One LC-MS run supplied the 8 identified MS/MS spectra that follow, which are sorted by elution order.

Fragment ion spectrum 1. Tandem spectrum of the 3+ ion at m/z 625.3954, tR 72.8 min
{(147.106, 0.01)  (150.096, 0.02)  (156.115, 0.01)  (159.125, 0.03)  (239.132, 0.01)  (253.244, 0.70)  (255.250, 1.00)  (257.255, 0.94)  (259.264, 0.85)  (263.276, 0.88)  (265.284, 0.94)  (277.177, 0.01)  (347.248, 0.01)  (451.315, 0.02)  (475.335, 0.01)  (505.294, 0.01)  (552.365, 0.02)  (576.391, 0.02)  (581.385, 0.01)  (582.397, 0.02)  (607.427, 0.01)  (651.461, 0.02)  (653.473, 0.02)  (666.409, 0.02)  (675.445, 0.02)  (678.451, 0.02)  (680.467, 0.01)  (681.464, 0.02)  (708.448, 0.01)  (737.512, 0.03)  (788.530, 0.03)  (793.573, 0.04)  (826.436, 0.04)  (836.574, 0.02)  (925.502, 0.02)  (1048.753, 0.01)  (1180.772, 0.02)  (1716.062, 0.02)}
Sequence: [TMTpro]-K[TMTpro]VIVC[Carbamidomethyl]NTK[TMTpro]
Est. probability: 0.90
Could also be: none close
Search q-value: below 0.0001; Measured neutral mass: 1873.164 Da
Peak assignments:
{(147.106, 0.01)(unassigned)  (150.096, 0.02)(unassigned)  (156.115, 0.01)(unassigned)  (159.125, 0.03)(unassigned)  (239.132, 0.01)(unassigned)  (253.244, 0.70)(unassigned)  (255.250, 1.00)(unassigned)  (257.255, 0.94)(unassigned)  (259.264, 0.85)(unassigned)  (263.276, 0.88)(unassigned)  (265.284, 0.94)(unassigned)  (277.177, 0.01)(unassigned)  (347.248, 0.01)(unassigned)  (451.315, 0.02)(y1)  (475.335, 0.01)(b3 2+)  (505.294, 0.01)(unassigned)  (552.365, 0.02)(y2)  (576.391, 0.02)(unassigned)  (581.385, 0.01)(unassigned)  (582.397, 0.02)(unassigned)  (607.427, 0.01)(unassigned)  (651.461, 0.02)(unassigned)  (653.473, 0.02)(unassigned)  (666.409, 0.02)(y3)  (675.445, 0.02)(unassigned)  (678.451, 0.02)(unassigned)  (680.467, 0.01)(unassigned)  (681.464, 0.02)(unassigned)  (708.448, 0.01)(unassigned)  (737.512, 0.03)(b1)  (788.530, 0.03)(unassigned)  (793.573, 0.04)(unassigned)  (826.436, 0.04)(y4)  (836.574, 0.02)(b2)  (925.502, 0.02)(y5)  (1048.753, 0.01)(unassigned)  (1180.772, 0.02)(unassigned)  (1716.062, 0.02)(unassigned)}

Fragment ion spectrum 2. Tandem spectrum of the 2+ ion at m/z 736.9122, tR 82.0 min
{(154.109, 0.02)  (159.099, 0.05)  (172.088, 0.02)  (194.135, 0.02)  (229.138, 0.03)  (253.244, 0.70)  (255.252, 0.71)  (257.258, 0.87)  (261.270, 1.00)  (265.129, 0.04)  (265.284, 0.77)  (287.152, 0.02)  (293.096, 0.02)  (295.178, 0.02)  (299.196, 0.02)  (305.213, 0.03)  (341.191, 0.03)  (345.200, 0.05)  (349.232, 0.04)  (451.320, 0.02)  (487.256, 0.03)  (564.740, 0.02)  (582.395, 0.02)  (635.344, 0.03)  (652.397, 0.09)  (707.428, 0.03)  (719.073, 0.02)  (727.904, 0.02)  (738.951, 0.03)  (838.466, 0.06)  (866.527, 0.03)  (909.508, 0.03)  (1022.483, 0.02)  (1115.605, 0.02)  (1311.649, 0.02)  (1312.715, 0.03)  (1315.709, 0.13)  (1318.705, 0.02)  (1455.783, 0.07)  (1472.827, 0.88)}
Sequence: [TMTpro]-MAQWSNK[TMTpro]
Est. probability: 0.90
Could also be: none close
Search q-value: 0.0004; Measured neutral mass: 1471.810 Da
Peak assignments:
{(154.109, 0.02)(unassigned)  (159.099, 0.05)(unassigned)  (172.088, 0.02)(unassigned)  (194.135, 0.02)(unassigned)  (229.138, 0.03)(unassigned)  (253.244, 0.70)(unassigned)  (255.252, 0.71)(unassigned)  (257.258, 0.87)(unassigned)  (261.270, 1.00)(unassigned)  (265.129, 0.04)(unassigned)  (265.284, 0.77)(unassigned)  (287.152, 0.02)(unassigned)  (293.096, 0.02)(unassigned)  (295.178, 0.02)(unassigned)  (299.196, 0.02)(unassigned)  (305.213, 0.03)(whole tag)  (341.191, 0.03)(unassigned)  (345.200, 0.05)(unassigned)  (349.232, 0.04)(unassigned)  (451.320, 0.02)(y1)  (487.256, 0.03)(unassigned)  (564.740, 0.02)(unassigned)  (582.395, 0.02)(unassigned)  (635.344, 0.03)(b3)  (652.397, 0.09)(y3)  (707.428, 0.03)(unassigned)  (719.073, 0.02)(unassigned)  (727.904, 0.02)(precursor-H2O 2+)  (738.951, 0.03)(unassigned)  (838.466, 0.06)(y4)  (866.527, 0.03)(unassigned)  (909.508, 0.03)(unassigned)  (1022.483, 0.02)(unassigned)  (1115.605, 0.02)(unassigned)  (1311.649, 0.02)(unassigned)  (1312.715, 0.03)(unassigned)  (1315.709, 0.13)(unassigned)  (1318.705, 0.02)(unassigned)  (1455.783, 0.07)(unassigned)  (1472.827, 0.88)(precursor)}

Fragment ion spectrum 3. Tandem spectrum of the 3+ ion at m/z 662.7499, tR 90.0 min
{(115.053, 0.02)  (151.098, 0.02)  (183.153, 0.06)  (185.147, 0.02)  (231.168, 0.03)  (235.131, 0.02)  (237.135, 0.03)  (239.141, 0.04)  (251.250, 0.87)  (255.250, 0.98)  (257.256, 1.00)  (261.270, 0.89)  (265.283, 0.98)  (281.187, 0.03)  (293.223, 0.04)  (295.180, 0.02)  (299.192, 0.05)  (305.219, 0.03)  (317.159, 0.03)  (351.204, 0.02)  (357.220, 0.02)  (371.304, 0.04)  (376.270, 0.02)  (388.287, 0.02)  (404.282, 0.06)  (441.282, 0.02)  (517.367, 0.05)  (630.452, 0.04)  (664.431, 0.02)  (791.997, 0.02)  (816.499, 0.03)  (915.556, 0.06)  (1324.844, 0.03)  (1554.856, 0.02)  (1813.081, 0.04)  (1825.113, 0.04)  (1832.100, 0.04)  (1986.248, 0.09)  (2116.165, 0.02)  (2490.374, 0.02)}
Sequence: [TMTpro]-VLLGETGK[TMTpro]EK[TMTpro]
Est. probability: 0.90
Could also be: none close
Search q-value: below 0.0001; Measured neutral mass: 1985.228 Da
Peak assignments:
{(115.053, 0.02)(unassigned)  (151.098, 0.02)(unassigned)  (183.153, 0.06)(unassigned)  (185.147, 0.02)(unassigned)  (231.168, 0.03)(unassigned)  (235.131, 0.02)(unassigned)  (237.135, 0.03)(unassigned)  (239.141, 0.04)(unassigned)  (251.250, 0.87)(unassigned)  (255.250, 0.98)(unassigned)  (257.256, 1.00)(unassigned)  (261.270, 0.89)(unassigned)  (265.283, 0.98)(unassigned)  (281.187, 0.03)(unassigned)  (293.223, 0.04)(unassigned)  (295.180, 0.02)(unassigned)  (299.192, 0.05)(unassigned)  (305.219, 0.03)(unassigned)  (317.159, 0.03)(unassigned)  (351.204, 0.02)(unassigned)  (357.220, 0.02)(unassigned)  (371.304, 0.04)(unassigned)  (376.270, 0.02)(unassigned)  (388.287, 0.02)(unassigned)  (404.282, 0.06)(b1)  (441.282, 0.02)(unassigned)  (517.367, 0.05)(b2)  (630.452, 0.04)(b3)  (664.431, 0.02)(unassigned)  (791.997, 0.02)(y9 2+)  (816.499, 0.03)(unassigned)  (915.556, 0.06)(unassigned)  (1324.844, 0.03)(unassigned)  (1554.856, 0.02)(unassigned)  (1813.081, 0.04)(unassigned)  (1825.113, 0.04)(unassigned)  (1832.100, 0.04)(unassigned)  (1986.248, 0.09)(precursor)  (2116.165, 0.02)(unassigned)  (2490.374, 0.02)(unassigned)}

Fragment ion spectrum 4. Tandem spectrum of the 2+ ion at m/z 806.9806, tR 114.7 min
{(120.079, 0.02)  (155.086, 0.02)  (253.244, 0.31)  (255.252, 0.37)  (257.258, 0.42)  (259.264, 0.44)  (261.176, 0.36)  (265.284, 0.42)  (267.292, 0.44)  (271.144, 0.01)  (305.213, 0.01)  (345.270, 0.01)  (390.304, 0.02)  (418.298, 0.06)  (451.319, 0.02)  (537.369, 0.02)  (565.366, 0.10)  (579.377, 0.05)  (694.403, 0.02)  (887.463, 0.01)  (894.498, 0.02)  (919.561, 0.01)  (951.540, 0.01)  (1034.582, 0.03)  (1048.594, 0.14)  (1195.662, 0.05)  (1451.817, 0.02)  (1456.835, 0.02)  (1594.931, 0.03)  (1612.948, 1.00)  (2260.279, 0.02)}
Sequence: [TMTpro]-LFPGSLDQK[TMTpro]
Est. probability: 0.90
Could also be: none close
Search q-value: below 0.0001; Measured neutral mass: 1611.947 Da
Peak assignments:
{(120.079, 0.02)(imm(F))  (155.086, 0.02)(unassigned)  (253.244, 0.31)(unassigned)  (255.252, 0.37)(unassigned)  (257.258, 0.42)(unassigned)  (259.264, 0.44)(unassigned)  (261.176, 0.36)(unassigned)  (265.284, 0.42)(unassigned)  (267.292, 0.44)(unassigned)  (271.144, 0.01)(unassigned)  (305.213, 0.01)(whole tag)  (345.270, 0.01)(unassigned)  (390.304, 0.02)(a1)  (418.298, 0.06)(b1)  (451.319, 0.02)(y1)  (537.369, 0.02)(a2)  (565.366, 0.10)(b2)  (579.377, 0.05)(y2)  (694.403, 0.02)(y3)  (887.463, 0.01)(unassigned)  (894.498, 0.02)(unassigned)  (919.561, 0.01)(b6)  (951.540, 0.01)(y6)  (1034.582, 0.03)(b7)  (1048.594, 0.14)(y7)  (1195.662, 0.05)(y8)  (1451.817, 0.02)(unassigned)  (1456.835, 0.02)(unassigned)  (1594.931, 0.03)(unassigned)  (1612.948, 1.00)(precursor)  (2260.279, 0.02)(unassigned)}

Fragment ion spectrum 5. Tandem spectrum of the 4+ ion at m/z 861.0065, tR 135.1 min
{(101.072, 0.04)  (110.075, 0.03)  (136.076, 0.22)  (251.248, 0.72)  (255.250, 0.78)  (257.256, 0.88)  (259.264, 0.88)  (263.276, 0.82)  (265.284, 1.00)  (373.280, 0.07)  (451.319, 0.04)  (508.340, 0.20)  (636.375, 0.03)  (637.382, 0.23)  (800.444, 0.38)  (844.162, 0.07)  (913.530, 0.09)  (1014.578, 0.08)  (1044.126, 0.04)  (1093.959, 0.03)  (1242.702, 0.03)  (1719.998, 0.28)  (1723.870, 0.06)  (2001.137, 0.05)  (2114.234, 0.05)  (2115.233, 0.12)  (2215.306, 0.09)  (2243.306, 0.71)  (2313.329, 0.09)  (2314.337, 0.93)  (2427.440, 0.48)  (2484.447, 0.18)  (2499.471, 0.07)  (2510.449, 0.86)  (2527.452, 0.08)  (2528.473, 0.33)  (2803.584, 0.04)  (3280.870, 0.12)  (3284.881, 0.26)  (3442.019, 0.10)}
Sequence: [TMTpro]-TK[TMTpro]PVTGNLRPEEALQALTIYEGK[TMTpro]
Est. probability: 0.90
Could also be: none close
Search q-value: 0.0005; Measured neutral mass: 3439.997 Da
Peak assignments:
{(101.072, 0.04)(imm(Q))  (110.075, 0.03)(unassigned)  (136.076, 0.22)(imm(Y))  (251.248, 0.72)(unassigned)  (255.250, 0.78)(unassigned)  (257.256, 0.88)(unassigned)  (259.264, 0.88)(unassigned)  (263.276, 0.82)(unassigned)  (265.284, 1.00)(unassigned)  (373.280, 0.07)(unassigned)  (451.319, 0.04)(y1)  (508.340, 0.20)(y2)  (636.375, 0.03)(unassigned)  (637.382, 0.23)(y3)  (800.444, 0.38)(y4)  (844.162, 0.07)(unassigned)  (913.530, 0.09)(y5)  (1014.578, 0.08)(y6)  (1044.126, 0.04)(unassigned)  (1093.959, 0.03)(unassigned)  (1242.702, 0.03)(unassigned)  (1719.998, 0.28)(unassigned)  (1723.870, 0.06)(unassigned)  (2001.137, 0.05)(unassigned)  (2114.234, 0.05)(unassigned)  (2115.233, 0.12)(b14)  (2215.306, 0.09)(a15)  (2243.306, 0.71)(b15)  (2313.329, 0.09)(unassigned)  (2314.337, 0.93)(b16)  (2427.440, 0.48)(b17)  (2484.447, 0.18)(unassigned)  (2499.471, 0.07)(unassigned)  (2510.449, 0.86)(b18-H2O)  (2527.452, 0.08)(unassigned)  (2528.473, 0.33)(b18)  (2803.584, 0.04)(unassigned)  (3280.870, 0.12)(unassigned)  (3284.881, 0.26)(unassigned)  (3442.019, 0.10)(unassigned)}

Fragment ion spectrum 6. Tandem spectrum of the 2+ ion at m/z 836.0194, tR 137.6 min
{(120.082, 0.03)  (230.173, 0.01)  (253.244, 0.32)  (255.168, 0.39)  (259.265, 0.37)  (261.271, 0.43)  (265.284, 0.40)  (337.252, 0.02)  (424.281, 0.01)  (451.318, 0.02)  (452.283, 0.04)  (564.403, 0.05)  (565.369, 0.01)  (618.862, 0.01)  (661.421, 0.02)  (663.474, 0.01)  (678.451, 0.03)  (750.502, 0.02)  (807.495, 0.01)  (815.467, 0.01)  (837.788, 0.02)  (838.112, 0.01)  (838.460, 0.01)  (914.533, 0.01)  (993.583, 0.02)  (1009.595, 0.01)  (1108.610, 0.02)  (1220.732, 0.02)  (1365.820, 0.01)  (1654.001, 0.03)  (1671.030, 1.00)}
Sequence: [TMTpro]-FLLENSVLK[TMTpro]
Est. probability: 0.90
Could also be: none close
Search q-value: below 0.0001; Species: Cricetulus griseus; Measured neutral mass: 1670.024 Da
Peak assignments:
{(120.082, 0.03)(imm(F))  (230.173, 0.01)(unassigned)  (253.244, 0.32)(unassigned)  (255.168, 0.39)(unassigned)  (259.265, 0.37)(unassigned)  (261.271, 0.43)(unassigned)  (265.284, 0.40)(unassigned)  (337.252, 0.02)(unassigned)  (424.281, 0.01)(a1)  (451.318, 0.02)(y1)  (452.283, 0.04)(b1)  (564.403, 0.05)(y2)  (565.369, 0.01)(b2)  (618.862, 0.01)(unassigned)  (661.421, 0.02)(unassigned)  (663.474, 0.01)(y3)  (678.451, 0.03)(b3)  (750.502, 0.02)(y4)  (807.495, 0.01)(b4)  (815.467, 0.01)(unassigned)  (837.788, 0.02)(unassigned)  (838.112, 0.01)(unassigned)  (838.460, 0.01)(unassigned)  (914.533, 0.01)(unassigned)  (993.583, 0.02)(y6)  (1009.595, 0.01)(unassigned)  (1108.610, 0.02)(unassigned)  (1220.732, 0.02)(b8)  (1365.820, 0.01)(unassigned)  (1654.001, 0.03)(unassigned)  (1671.030, 1.00)(precursor)}

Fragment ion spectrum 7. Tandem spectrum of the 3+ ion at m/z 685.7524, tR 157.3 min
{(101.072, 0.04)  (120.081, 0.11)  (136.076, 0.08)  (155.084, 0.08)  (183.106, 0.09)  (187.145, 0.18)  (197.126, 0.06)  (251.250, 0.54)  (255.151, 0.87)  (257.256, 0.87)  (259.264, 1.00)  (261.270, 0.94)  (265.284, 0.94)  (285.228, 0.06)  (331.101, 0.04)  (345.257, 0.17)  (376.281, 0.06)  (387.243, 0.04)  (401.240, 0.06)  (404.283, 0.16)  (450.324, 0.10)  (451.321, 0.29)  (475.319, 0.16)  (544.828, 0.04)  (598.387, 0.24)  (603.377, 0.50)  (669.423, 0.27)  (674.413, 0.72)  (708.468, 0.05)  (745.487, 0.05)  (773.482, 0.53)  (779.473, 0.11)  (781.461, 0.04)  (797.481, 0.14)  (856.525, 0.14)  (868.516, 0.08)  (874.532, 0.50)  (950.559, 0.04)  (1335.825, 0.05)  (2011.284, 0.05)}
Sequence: [TMTpro]-VAQAVTLTVAQAFK[TMTpro]
Est. probability: 0.99
Could also be: none close
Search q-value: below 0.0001; Measured neutral mass: 2054.235 Da
Peak assignments:
{(101.072, 0.04)(imm(Q))  (120.081, 0.11)(imm(F))  (136.076, 0.08)(unassigned)  (155.084, 0.08)(unassigned)  (183.106, 0.09)(unassigned)  (187.145, 0.18)(unassigned)  (197.126, 0.06)(unassigned)  (251.250, 0.54)(unassigned)  (255.151, 0.87)(unassigned)  (257.256, 0.87)(unassigned)  (259.264, 1.00)(unassigned)  (261.270, 0.94)(unassigned)  (265.284, 0.94)(unassigned)  (285.228, 0.06)(unassigned)  (331.101, 0.04)(unassigned)  (345.257, 0.17)(unassigned)  (376.281, 0.06)(unassigned)  (387.243, 0.04)(unassigned)  (401.240, 0.06)(unassigned)  (404.283, 0.16)(b1)  (450.324, 0.10)(unassigned)  (451.321, 0.29)(y1)  (475.319, 0.16)(b2)  (544.828, 0.04)(unassigned)  (598.387, 0.24)(y2)  (603.377, 0.50)(b3)  (669.423, 0.27)(y3)  (674.413, 0.72)(b4)  (708.468, 0.05)(unassigned)  (745.487, 0.05)(a5)  (773.482, 0.53)(b5)  (779.473, 0.11)(y4-H2O)  (781.461, 0.04)(unassigned)  (797.481, 0.14)(y4)  (856.525, 0.14)(b6-H2O)  (868.516, 0.08)(y5)  (874.532, 0.50)(b6)  (950.559, 0.04)(y6-NH3)  (1335.825, 0.05)(unassigned)  (2011.284, 0.05)(unassigned)}

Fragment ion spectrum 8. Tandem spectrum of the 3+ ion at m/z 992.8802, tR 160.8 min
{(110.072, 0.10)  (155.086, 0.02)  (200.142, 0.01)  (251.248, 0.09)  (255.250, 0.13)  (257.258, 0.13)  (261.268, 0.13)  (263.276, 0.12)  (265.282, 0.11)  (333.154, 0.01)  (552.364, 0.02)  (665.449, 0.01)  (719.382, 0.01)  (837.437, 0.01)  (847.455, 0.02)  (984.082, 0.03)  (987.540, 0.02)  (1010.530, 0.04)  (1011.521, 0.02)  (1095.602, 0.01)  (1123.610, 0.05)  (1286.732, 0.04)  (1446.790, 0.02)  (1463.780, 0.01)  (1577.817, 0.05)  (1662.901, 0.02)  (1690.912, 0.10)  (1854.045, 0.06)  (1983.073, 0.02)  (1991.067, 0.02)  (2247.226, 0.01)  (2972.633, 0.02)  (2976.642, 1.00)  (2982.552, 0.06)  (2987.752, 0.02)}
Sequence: [TMTpro]-DGIEPGHIPGSVNIPFTEFLTK[TMTpro]
Est. probability: 0.90
Could also be: none close
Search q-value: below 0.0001; Measured neutral mass: 2975.619 Da
Peak assignments:
{(110.072, 0.10)(imm(H))  (155.086, 0.02)(unassigned)  (200.142, 0.01)(unassigned)  (251.248, 0.09)(unassigned)  (255.250, 0.13)(unassigned)  (257.258, 0.13)(unassigned)  (261.268, 0.13)(unassigned)  (263.276, 0.12)(unassigned)  (265.282, 0.11)(unassigned)  (333.154, 0.01)(unassigned)  (552.364, 0.02)(y2)  (665.449, 0.01)(y3)  (719.382, 0.01)(b4)  (837.437, 0.01)(b14-NH3 2+)  (847.455, 0.02)(unassigned)  (984.082, 0.03)(unassigned)  (987.540, 0.02)(unassigned)  (1010.530, 0.04)(b7)  (1011.521, 0.02)(unassigned)  (1095.602, 0.01)(unassigned)  (1123.610, 0.05)(b8)  (1286.732, 0.04)(y8)  (1446.790, 0.02)(unassigned)  (1463.780, 0.01)(b12)  (1577.817, 0.05)(b13)  (1662.901, 0.02)(unassigned)  (1690.912, 0.10)(b14)  (1854.045, 0.06)(y14)  (1983.073, 0.02)(unassigned)  (1991.067, 0.02)(unassigned)  (2247.226, 0.01)(unassigned)  (2972.633, 0.02)(unassigned)  (2976.642, 1.00)(precursor)  (2982.552, 0.06)(unassigned)  (2987.752, 0.02)(unassigned)}

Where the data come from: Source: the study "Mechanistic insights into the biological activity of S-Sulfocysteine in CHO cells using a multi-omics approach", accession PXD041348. The sample was taken from Cricetulus griseus. The sample: run type: fraction series; strain: CHO-K1 GS; material: cells; extract: tryptic peptides, high pH reversed-phase fraction; fraction: fraction 4. The proteins were cleaved with trypsin. Instrument for these spectra: timsTOF Pro.